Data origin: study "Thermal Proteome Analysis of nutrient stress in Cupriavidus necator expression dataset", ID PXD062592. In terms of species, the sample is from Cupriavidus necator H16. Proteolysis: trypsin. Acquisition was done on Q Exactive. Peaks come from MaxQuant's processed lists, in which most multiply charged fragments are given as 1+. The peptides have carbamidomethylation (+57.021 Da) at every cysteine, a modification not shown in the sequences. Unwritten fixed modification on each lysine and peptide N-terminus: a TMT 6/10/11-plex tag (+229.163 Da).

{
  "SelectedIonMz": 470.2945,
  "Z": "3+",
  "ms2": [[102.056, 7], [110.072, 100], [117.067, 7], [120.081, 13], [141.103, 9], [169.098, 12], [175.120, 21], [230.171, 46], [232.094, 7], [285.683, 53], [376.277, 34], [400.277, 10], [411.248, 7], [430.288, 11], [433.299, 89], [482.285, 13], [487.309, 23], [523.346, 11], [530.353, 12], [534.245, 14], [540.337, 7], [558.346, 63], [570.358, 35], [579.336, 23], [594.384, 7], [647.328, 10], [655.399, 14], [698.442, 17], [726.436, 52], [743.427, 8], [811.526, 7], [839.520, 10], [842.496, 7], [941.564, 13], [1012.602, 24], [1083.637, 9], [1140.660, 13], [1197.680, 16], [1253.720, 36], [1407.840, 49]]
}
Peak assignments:
y1: 376.277
y2: 433.299
y3: 570.358
y3++: 285.683
b2: 400.277
b3: 487.309
b4: 558.346
b5: 655.399
b6: 726.436
b7: 839.520
b4-H2O: 540.337
a4: 530.353
a6: 698.442
a7: 811.526
internal AP-CO: 141.103
internal AP: 169.098
immonium H: 110.072
tag ion: 230.171
Assignment: GLSAPAIHGK
Confidence in the match: very strong, 99%
Monoisotopic mass: 1407.8604 Da
Error: +0.9 ppm
Intensity explained: 65%
Backbone bonds with an ion: 8 of 9
From protein: glutaryl-CoA dehydrogenase (ETF) (gcdH, Q0K7X5)
Organism: Cupriavidus necator
Measured neutral mass: 1407.862 Da